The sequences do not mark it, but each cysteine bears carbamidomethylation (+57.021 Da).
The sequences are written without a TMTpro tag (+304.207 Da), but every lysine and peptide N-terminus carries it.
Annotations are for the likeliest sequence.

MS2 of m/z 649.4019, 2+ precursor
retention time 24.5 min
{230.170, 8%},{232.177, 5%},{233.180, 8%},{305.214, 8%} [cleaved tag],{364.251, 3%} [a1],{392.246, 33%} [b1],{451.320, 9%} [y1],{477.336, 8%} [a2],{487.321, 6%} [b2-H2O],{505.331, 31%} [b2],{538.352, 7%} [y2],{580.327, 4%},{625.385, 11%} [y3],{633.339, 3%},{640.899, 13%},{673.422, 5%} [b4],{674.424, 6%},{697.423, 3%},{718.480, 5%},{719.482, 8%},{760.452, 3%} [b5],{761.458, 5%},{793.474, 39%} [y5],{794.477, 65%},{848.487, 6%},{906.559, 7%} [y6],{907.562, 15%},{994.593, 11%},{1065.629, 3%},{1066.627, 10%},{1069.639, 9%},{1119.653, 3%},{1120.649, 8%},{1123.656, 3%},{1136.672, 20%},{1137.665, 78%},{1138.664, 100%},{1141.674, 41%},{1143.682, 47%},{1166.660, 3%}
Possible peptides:
1) SLPASSK 98%
Formula: C45[13C]14H102N10[15N]4O17
Error: -0.5 ppm
Explained intensity: 26%
Bond coverage: 5 of 6
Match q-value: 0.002
Organism: Mus musculus
Neutral mass: 1296.789 Da
Cleavage: one end was not made by the enzyme
Order not shown by the fragments: P3-A4

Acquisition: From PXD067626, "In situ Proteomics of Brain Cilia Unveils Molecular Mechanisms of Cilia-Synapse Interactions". Source species: Mus musculus. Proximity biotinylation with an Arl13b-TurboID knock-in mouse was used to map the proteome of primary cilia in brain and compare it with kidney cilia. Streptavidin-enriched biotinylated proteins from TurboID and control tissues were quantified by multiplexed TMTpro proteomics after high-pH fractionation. Recorded for this sample: extract: streptavidin-enriched biotinylated proteins; fraction: fraction 8. The peptides come from proteins digested with trypsin. The experiment used HCD for fragmentation.